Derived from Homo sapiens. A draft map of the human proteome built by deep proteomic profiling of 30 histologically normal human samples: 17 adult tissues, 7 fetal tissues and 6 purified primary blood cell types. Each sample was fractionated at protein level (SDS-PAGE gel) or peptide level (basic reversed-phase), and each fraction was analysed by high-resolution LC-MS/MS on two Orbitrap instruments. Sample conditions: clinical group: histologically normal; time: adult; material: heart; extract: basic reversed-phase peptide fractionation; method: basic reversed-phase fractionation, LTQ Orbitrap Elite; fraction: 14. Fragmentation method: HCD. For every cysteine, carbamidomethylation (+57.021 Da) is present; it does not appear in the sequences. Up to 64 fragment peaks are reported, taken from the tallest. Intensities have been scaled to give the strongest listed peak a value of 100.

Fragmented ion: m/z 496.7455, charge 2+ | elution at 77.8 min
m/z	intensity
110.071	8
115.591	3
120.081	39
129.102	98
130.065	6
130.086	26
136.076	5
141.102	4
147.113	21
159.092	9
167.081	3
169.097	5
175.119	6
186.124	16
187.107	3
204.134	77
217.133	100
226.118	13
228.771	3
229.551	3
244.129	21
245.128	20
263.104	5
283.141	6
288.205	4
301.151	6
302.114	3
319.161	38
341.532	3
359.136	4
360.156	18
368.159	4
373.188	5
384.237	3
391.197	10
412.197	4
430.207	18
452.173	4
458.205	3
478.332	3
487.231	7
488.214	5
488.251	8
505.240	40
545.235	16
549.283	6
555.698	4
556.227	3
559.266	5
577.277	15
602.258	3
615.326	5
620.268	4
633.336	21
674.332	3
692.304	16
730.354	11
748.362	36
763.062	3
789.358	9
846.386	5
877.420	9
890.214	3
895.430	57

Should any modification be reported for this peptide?
None to report.

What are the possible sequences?
PFDKWDGK
Est. probability: 0.99

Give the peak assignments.
a2 217.133
y1-H2O 129.102
y2 204.134
y7 895.430
y4 505.240
F immonium 120.081
y3 319.161
y6 748.362
y1-NH3 130.086
y1 147.113
y5 633.336
int(DK) 244.129
b2 245.128
int(DKW) 430.207
b3 360.156
y2-H2O 186.124
int(DKWD) 545.235
int(FDKW) 577.277
y6-H2O 730.354
int(FDK) 391.197
b6 789.358
y7-H2O 877.420
W immonium 159.092
b4 488.251
y4-H2O 487.231
y3-H2O 301.151
y4-NH3 488.214
y5-H2O 615.326
int(FD) 263.104
b7 846.386
int(WDG) 359.136
y2-NH3 187.107
int(WD) 302.114
b5 674.332

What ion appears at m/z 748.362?
m/z 748.362 is identified as y6, representing the last 6 residues (DKWDGK), charge 1+.